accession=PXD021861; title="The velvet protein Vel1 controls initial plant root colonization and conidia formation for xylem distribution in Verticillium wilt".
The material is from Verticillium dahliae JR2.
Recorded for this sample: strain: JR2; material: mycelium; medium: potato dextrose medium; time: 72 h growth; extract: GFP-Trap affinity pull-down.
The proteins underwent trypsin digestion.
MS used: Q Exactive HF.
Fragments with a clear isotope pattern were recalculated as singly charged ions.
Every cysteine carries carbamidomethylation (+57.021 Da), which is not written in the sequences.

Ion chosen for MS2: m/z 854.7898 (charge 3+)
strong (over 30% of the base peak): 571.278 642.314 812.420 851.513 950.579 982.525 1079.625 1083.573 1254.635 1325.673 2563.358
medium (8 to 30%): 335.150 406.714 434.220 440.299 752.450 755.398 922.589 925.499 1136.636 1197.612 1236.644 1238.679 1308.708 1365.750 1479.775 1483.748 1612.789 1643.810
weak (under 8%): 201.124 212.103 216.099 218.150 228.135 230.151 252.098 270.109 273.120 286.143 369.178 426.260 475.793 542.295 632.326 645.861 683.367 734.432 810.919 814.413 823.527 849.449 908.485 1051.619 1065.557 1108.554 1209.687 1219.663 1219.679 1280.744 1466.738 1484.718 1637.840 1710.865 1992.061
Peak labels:
335.150 y2
434.220 y3
571.278 y4
286.143 y4^2
642.314 y5
755.398 y6
812.420 y7
406.714 y7^2
925.499 y8
982.525 y9
1083.573 y10
542.295 y10^2
1197.612 y11
1254.635 y12
1325.673 y13
1483.748 y15
1612.789 y16
440.299 b4
752.450 b8
851.513 b9
426.260 b9^2
950.579 b10
475.793 b10^2
1079.625 b11
1136.636 b12
1365.750 b15
1479.775 b16
908.485 y8-NH3
1065.557 y10-H2O
734.432 b8-H2O
1219.679 b13-H2O
645.861 b14-H2O^2
810.919 b18-NH3^2
922.589 a10
201.124 internal-TV
212.103 internal-PGG
216.099 internal-NT
228.135 internal-GIG
273.120 internal-GNT
Matches:
* GLLRPGGTVVEGTAGNTGIGLAHVCR: very high
Modifications: only the fixed ones; Formula: C108H184N36O34S; Theoretical neutral mass: 2561.3496 Da; Mass error: -0.8 ppm; Share of listed intensity explained: 80%; Bonds covered: 18 of 25; Protein: Cysteine synthase 1 (BJF96_g3152, A0A2J8C8U2); Protein's organism: Verticillium dahliae; Residues the ladder does not order: G1-R4, P5-T8, C25-R26